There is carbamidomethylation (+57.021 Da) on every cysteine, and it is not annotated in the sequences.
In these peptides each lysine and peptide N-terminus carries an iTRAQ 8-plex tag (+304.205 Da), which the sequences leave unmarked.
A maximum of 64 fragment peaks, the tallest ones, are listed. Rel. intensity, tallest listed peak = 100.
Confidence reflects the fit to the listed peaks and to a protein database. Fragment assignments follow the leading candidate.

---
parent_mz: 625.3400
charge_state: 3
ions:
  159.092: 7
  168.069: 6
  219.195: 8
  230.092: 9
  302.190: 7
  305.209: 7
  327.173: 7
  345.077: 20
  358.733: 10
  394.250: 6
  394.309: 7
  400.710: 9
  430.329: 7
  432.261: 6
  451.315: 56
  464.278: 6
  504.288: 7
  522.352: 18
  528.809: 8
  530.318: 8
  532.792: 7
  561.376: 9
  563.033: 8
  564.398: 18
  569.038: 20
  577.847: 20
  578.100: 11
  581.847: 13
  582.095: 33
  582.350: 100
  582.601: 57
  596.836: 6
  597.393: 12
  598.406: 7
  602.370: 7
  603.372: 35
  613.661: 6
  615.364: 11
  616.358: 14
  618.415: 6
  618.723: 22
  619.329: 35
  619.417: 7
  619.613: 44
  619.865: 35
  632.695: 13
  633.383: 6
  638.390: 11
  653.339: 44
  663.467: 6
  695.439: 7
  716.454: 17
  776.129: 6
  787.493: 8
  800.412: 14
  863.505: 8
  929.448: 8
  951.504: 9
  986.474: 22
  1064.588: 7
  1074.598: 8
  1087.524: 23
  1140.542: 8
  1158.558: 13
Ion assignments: 653.339 (y5), 327.173 (y5++), 800.412 (y6 +F), 400.710 (y6++), 929.448 (y7 +E), 986.474 (y8 +G), 1087.524 (y9 +T), 1158.558 (y10 +A), 603.372 (b3 +ALN), 716.454 (b4 +I), 787.493 (b5 +A), 1074.598 (b8 +TGE), 1140.542 (y10-H2O), 619.329 (precursor-H2O+++), 305.209 (cleaved tag)
Peptide: ALNIATGEFPSFFR
Match probability: 99%
Lower-ranked matches: none found
PTMs: only the fixed ones; Mass error: -3.2 ppm; Explained intensity: 26%; Backbone bonds with an ion: 7 of 13; Residues whose order the peaks leave open: A1-N3, P10-R14

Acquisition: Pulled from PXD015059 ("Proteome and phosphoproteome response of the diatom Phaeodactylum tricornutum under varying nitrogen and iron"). The sample analysed here came from Phaeodactylum tricornutum. The sample: material: cells. Proteolysis: trypsin. Analysis was carried out on LTQ Orbitrap Velos.